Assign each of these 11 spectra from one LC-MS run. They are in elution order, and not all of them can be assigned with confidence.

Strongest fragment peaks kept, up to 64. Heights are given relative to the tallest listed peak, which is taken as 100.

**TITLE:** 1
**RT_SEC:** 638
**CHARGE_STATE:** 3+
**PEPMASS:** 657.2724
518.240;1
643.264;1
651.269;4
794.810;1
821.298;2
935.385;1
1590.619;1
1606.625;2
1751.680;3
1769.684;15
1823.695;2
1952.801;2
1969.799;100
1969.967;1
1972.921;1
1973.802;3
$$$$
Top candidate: unidentified

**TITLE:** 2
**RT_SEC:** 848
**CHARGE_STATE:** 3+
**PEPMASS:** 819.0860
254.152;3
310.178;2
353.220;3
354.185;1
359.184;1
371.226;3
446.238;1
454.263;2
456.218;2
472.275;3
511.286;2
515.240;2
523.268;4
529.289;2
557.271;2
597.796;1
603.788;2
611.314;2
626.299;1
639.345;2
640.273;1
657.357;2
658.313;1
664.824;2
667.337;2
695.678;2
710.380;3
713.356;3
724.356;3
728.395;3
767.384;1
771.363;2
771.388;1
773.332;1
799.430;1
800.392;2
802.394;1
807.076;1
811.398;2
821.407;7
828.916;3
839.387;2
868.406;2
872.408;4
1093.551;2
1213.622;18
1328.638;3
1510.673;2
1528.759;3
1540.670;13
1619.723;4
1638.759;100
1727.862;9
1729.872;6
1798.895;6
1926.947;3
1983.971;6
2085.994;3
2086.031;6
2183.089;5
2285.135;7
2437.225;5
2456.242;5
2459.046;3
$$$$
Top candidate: AVTVTGQAAQTVDPATPPT[Dehydrated]GQAYTK (prob. 0.45) / AVTVTGQAAQTVDPAT[Dehydrated]PPTGQAYTK (prob. 0.35) / AVTVTGQAAQTVDPATPPTGQAYT[Dehydrated]K (prob. 0.05)
Labelled peaks for the leading candidate: y6+ 667.34 | y10++ 523.27 | y12+ 1213.62 | y13+ 1328.64 | y13++ 664.82 | y15+ 1528.76 | y16++ 828.92 | y17+ 1727.86 | y18+ 1798.90 | y19+ 1926.95 | y20+ 1983.97 | y23+ 2285.14 | b4+ 371.23 | b5+ 472.28 | b6+ 529.29 | b7+ 657.36 | b8+ 728.40 | b9+ 799.43 | b3-H2O+ 254.15 | b4-H2O+ 353.22 | b5-H2O+ 454.26 | b6-H2O+ 511.29 | b7-H2O+ 639.35 | b8-H2O+ 710.38

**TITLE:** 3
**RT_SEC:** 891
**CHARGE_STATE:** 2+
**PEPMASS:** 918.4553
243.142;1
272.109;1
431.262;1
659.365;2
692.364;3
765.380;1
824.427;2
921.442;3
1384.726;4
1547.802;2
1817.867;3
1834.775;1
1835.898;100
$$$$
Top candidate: GMTYPGDKPMVVEGINK (prob. 0.90)
Modified residues: none
Formula: C80H130N20O25S2
Backbone bonds with an ion: 4 of 16
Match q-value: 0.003
Labelled peaks: y4+ 431.26 | y6+ 659.37 | y13++ 692.36 | y15++ 824.43 | y14-NH3++ 765.38 | b3-H2O+ 272.11 | precursor+ 1835.90

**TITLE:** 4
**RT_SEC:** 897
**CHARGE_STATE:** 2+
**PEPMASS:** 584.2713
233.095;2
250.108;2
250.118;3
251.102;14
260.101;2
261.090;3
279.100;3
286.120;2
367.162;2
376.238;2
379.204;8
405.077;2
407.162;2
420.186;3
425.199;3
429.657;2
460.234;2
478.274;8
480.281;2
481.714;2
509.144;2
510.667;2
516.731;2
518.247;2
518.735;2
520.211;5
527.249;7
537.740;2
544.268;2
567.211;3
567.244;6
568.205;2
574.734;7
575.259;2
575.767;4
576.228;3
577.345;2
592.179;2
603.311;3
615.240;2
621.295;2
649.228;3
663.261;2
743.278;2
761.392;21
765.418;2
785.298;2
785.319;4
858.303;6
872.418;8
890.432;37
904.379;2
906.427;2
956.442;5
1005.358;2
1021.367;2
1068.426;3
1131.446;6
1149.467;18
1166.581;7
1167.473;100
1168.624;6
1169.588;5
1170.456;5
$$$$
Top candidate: NYEDS[Dehydrated]VVFGR (prob. 0.50) / NYED[Dehydrated]SVVFGR (prob. 0.40)
Labelled peaks for the leading candidate: y3+ 379.20 | y4+ 478.27 | y5+ 577.35 | y7+ 761.39 | y8+ 890.43 | y9++ 527.25 | b3+ 407.16 | y8-H2O+ 872.42 | y9-H2O++ 518.25 | y9-NH3++ 518.74 | b2-H2O+ 260.10 | b2-NH3+ 261.09 | a2+ 250.12 | precursor-H2O++ 575.26 | precursor-NH3++ 575.77

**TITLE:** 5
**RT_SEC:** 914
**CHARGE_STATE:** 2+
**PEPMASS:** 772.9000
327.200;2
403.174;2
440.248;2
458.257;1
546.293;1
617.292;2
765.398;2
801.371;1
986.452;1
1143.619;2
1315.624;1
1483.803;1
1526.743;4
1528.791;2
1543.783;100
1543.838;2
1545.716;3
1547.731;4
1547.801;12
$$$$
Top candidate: C[Carbamidomethyl]GGKPQDELISAIR as its M+1 isotope (prob. 0.45)
Labelled peaks: b4+ 403.17 | precursor+ 1543.78

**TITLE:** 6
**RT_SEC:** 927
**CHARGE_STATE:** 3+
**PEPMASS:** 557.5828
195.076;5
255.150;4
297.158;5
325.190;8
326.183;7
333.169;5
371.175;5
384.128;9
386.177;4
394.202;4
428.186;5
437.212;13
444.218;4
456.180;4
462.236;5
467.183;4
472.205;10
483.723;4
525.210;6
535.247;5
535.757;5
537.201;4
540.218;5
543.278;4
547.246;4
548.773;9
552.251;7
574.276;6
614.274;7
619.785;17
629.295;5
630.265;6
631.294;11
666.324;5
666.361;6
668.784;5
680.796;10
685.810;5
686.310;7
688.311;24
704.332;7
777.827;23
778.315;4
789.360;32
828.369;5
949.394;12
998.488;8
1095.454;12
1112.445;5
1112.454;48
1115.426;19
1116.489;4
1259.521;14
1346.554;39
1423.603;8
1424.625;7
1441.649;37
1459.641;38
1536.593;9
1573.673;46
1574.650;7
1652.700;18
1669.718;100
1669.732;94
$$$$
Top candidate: PNLSFYC[Carbamidomethyl]TGGHFDR (prob. 0.99)
Modified residues: carbamidomethylation on C7
Formula: C74H103N21O22S
Backbone bonds with an ion: 11 of 13
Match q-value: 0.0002
Labelled peaks: y3+ 437.21 | y4+ 574.28 | y5+ 631.29 | y6+ 688.31 | y7+ 789.36 | y8+ 949.39 | y9+ 1112.45 | y10+ 1259.52 | y10++ 630.27 | y11+ 1346.55 | y12+ 1459.64 | y13+ 1573.67 | b3+ 325.19 | y5-NH3+ 614.27 | y7-H2O++ 386.18 | b2-NH3+ 195.08 | b4-H2O+ 394.20 | b6-H2O+ 704.33 | internal NLSF 462.24

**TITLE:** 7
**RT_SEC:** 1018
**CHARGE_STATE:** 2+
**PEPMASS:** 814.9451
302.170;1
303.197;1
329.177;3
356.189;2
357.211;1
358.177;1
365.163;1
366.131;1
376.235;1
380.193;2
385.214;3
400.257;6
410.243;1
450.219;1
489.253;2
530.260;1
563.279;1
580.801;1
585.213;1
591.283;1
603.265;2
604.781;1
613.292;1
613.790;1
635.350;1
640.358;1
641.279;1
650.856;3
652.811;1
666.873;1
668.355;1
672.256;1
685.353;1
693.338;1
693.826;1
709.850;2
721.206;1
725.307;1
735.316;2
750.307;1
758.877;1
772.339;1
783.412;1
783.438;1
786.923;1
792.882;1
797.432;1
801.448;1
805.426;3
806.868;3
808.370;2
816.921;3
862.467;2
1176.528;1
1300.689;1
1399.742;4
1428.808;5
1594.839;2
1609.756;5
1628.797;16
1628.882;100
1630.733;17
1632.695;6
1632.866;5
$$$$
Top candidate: AEKPEIVGEYLPVGK (prob. 0.50)
Labelled peaks: y3+ 303.20 | y4+ 400.26 | y7+ 805.43 | y8+ 862.47 | y12+ 1300.69 | y12++ 650.86 | y13+ 1428.81 | b3+ 329.18 | b6+ 668.36 | a6+ 640.36 | precursor+ 1628.88

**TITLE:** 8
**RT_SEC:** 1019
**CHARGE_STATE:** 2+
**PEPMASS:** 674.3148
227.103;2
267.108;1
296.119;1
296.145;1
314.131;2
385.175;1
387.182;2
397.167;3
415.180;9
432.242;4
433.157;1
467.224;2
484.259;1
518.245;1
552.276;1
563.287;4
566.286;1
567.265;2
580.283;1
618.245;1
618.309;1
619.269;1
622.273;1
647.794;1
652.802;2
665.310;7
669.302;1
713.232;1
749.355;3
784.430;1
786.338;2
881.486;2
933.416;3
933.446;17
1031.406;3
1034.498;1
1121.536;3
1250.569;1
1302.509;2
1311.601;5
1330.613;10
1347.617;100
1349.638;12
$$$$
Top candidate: PESTPSWMDVAK (prob. 0.99)
Modified residues: none
Formula: C59H90N14O20S
Backbone bonds with an ion: 8 of 11
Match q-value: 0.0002
Labelled peaks: y4+ 432.24 | y5+ 563.29 | y6+ 749.36 | y8+ 933.45 | y8++ 467.22 | y9+ 1034.50 | y10+ 1121.54 | y11+ 1250.57 | b2+ 227.10 | b3+ 314.13 | b4+ 415.18 | b9+ 1031.41 | b3-H2O+ 296.12 | b4-H2O+ 397.17 | precursor-H2O++ 665.31 | precursor+ 1347.62

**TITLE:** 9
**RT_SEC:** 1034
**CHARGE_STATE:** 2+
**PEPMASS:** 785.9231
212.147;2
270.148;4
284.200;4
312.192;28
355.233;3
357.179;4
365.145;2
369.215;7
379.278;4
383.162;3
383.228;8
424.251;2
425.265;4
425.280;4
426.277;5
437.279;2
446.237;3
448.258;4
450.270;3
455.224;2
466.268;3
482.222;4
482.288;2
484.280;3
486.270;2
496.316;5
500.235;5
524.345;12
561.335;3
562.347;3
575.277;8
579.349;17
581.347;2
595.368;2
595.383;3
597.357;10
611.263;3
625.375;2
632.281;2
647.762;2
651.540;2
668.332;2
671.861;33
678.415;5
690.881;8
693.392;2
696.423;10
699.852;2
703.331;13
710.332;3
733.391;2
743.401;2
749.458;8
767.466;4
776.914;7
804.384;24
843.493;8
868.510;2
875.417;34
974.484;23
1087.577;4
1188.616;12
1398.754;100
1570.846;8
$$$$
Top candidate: TAPITLVATQEVN[Deamidated]GR (prob. 0.90)
Modified residues: deamidation on N13
Formula: C67H115N19O24
Backbone bonds with an ion: 10 of 14
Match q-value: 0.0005
Labelled peaks: y4+ 446.24 | y5+ 575.28 | y6+ 703.33 | y7+ 804.38 | y8+ 875.42 | y9+ 974.48 | y10+ 1087.58 | y11+ 1188.62 | y13+ 1398.75 | b3+ 270.15 | b4+ 383.23 | b5+ 484.28 | b6+ 597.36 | b7+ 696.42 | b8+ 767.47 | b9+ 868.51 | y13-H2O++ 690.88 | b5-H2O+ 466.27 | b6-H2O+ 579.35 | b7-H2O+ 678.42 | b8-H2O+ 749.46 | a4+ 355.23 | precursor-H2O++ 776.91 | precursor+ 1570.85 | internal PIT 312.19 | internal PITLV 524.35 | internal PITLVA 595.38

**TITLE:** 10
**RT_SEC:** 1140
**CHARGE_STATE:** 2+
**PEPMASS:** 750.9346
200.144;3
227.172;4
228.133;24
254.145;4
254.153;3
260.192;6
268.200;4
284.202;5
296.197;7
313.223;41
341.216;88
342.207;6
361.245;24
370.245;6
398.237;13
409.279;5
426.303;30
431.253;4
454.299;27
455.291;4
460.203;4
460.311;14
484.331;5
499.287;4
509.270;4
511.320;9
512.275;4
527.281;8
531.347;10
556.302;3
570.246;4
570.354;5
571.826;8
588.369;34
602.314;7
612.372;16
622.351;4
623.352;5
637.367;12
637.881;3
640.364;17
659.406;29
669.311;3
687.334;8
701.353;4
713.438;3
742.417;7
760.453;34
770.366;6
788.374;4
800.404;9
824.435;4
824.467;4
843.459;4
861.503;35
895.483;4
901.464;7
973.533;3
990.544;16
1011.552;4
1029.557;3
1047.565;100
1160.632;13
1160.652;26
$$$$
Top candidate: GGIILGETTAGAVTLK (prob. 0.99)
Modified residues: none
Formula: C66H117N17O22
Backbone bonds with an ion: 12 of 15
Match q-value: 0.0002
Labelled peaks: y2+ 260.19 | y3+ 361.25 | y4+ 460.31 | y5+ 531.35 | y6+ 588.37 | y7+ 659.41 | y8+ 760.45 | y9+ 861.50 | y9++ 431.25 | y10+ 990.54 | y11+ 1047.57 | y12+ 1160.65 | y13++ 637.37 | b3+ 228.13 | b4+ 341.22 | b5+ 454.30 | b6+ 511.32 | b7+ 640.36 | y6-H2O+ 570.35 | y11-H2O+ 1029.56 | y12-H2O++ 571.83 | b7-H2O+ 622.35 | b10-H2O+ 895.48 | a4+ 313.22 | a5+ 426.30 | a7+ 612.37 | precursor-NH3++ 742.42 | internal II 227.17

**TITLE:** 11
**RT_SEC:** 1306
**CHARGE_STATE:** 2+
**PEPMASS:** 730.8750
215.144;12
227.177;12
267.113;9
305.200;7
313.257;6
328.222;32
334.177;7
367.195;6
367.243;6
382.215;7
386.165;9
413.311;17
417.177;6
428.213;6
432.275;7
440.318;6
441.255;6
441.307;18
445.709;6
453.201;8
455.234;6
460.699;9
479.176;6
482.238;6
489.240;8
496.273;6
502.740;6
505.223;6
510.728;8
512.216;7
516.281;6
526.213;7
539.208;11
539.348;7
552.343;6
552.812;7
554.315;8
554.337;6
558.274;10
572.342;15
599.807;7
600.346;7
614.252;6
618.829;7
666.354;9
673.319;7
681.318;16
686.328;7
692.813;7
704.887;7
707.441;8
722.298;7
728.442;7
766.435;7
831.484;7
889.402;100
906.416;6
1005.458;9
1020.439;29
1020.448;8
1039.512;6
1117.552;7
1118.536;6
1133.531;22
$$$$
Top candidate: TLIIMPTWNDEK (prob. 0.70)
Labelled peaks: y4+ 505.22 | y7+ 889.40 | y8+ 1020.45 | y8++ 510.73 | y9+ 1133.53 | b3+ 328.22 | b4+ 441.31 | b5+ 572.34 | y9-H2O++ 558.27 | b5-H2O+ 554.34 | a4+ 413.31 | internal PTWND 614.25

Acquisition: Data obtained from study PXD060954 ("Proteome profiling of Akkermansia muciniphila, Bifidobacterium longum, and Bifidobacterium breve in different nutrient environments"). Origin (species): Akkermansia muciniphila ATCC BAA-835. Cell pellets lysed in 8 M urea, reduced, FASP alkylation and trypsin digestion, C18 ZipTip desalting; nanoElute C18 (25 cm Aurora) separation on a timsTOF Pro in positive DDA-PASEF mode; spectral counting (NSAF) quantification. Sample conditions: strain: ATCC BAA-835; treatment: monoculture; medium: BHI base medium; material: cell pellet; time: 24 h. Enzymatic digestion was performed using trypsin. Measurements were performed with timsTOF Pro as the instrument.